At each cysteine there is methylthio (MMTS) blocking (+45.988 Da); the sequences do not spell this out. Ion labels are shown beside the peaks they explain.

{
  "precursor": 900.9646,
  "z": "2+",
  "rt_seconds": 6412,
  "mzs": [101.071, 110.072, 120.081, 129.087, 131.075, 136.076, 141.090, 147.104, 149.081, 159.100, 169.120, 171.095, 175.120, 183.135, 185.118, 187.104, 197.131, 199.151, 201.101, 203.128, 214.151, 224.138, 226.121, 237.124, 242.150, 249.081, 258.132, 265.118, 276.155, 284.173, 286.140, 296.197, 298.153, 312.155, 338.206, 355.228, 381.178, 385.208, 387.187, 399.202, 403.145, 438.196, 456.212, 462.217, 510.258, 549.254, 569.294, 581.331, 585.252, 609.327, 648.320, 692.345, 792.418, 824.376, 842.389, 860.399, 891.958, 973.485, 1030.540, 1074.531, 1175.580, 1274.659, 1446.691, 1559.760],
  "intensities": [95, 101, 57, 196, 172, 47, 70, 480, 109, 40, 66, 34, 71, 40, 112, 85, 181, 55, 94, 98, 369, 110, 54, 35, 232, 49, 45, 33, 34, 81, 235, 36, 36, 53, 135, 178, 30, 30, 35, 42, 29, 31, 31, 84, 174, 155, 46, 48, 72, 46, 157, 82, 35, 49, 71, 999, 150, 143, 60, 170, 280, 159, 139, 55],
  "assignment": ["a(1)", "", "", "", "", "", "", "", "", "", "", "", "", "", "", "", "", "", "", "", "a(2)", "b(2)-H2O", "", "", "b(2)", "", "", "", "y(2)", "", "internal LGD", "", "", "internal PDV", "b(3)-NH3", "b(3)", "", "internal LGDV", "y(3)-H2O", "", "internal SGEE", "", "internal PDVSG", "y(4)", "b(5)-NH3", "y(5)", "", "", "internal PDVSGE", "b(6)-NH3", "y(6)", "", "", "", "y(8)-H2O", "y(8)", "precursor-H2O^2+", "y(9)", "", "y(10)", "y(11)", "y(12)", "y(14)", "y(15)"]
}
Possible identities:
1. QLLGDVTTIPDVSGEEK, probability 99%
Modifications: none | Chemical formula: C77H129N19O30 | Calculated monoisotopic mass: 1799.9153 Da | Precursor mass error: -0.3 ppm | Share of listed intensity explained: 60% | Cleavages seen: 11 of 16 | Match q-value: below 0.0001 | From protein: Collagen alpha-3(VI) chain (COL6A3, P15989) | Protein's organism: Gallus gallus | Residues the ladder does not order: Q1-L2, G4-D5, P10-D11, G14-E15, E16-K17

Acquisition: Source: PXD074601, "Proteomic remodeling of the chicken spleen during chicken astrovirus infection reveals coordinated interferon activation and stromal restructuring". The origin of the sample is Gallus gallus. The sample: strain: specific-pathogen-free White Leghorn; material: spleen; time: 4 days post-infection. Proteins were proteolysed with trypsin. Recorded on Q Exactive.